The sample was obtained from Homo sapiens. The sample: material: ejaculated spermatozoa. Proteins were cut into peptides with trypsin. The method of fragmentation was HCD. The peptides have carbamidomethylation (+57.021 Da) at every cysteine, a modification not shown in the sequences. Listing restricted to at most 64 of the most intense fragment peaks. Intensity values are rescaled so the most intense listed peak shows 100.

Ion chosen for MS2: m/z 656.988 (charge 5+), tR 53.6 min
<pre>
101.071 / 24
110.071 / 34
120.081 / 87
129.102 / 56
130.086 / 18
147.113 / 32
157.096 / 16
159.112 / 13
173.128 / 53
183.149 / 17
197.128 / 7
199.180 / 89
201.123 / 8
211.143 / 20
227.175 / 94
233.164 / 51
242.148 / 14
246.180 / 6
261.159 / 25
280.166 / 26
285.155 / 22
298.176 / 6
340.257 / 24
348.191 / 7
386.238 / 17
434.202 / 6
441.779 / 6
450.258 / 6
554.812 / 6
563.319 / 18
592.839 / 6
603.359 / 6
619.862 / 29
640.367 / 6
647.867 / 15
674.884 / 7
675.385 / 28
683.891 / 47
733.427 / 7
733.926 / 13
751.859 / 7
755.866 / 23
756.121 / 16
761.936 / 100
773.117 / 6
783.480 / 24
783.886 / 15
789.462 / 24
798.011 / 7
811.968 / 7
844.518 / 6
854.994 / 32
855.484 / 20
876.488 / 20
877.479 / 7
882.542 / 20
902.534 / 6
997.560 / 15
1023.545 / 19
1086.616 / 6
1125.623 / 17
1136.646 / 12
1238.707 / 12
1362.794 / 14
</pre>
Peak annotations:
y1+ +K	147.113
y2+ +V	246.180
y3++ +V	173.128
y7+	783.480
y8+ +V	882.542
y8++	441.779
y10+ +QD	1125.623
y10++	563.319
y11+ +L	1238.707
y11++	619.862
y12++ +Q	683.891
y13++ +V	733.427
y14++ +G	761.936
y16++ +SV	854.994
y18+++ +PL	640.367
b2+ +LL	227.175
b3+ +L	340.257
b13+	1362.794
y1-H2O+	129.102
y1-NH3+	130.086
y10-NH3++	554.812
y12-H2O++	674.884
y12-NH3++	675.385
y17-H2O++	902.534
a2+	199.180
int. GV	157.096
int. PL-CO	183.149
int. VP	197.128
int. LS	201.123
int. PL	211.143
int. LF-CO	233.164
int. QL	242.148
int. LF	261.159
int. PLS-H2O	280.166
int. GVQ	285.155
int. PLS	298.176
int. LFS	348.191
immonium Q	101.071
immonium H	110.071
immonium F	120.081
Proposed peptide: LLLFSPSVVHLGVPLSVGVQLQDVPRGQVVK
Assignment confidence: 99%
Could also be: n/a
PTMs: none
Matched intensity: 79%
Cleavages seen: 14 of 30
Measured neutral mass: 3279.904 Da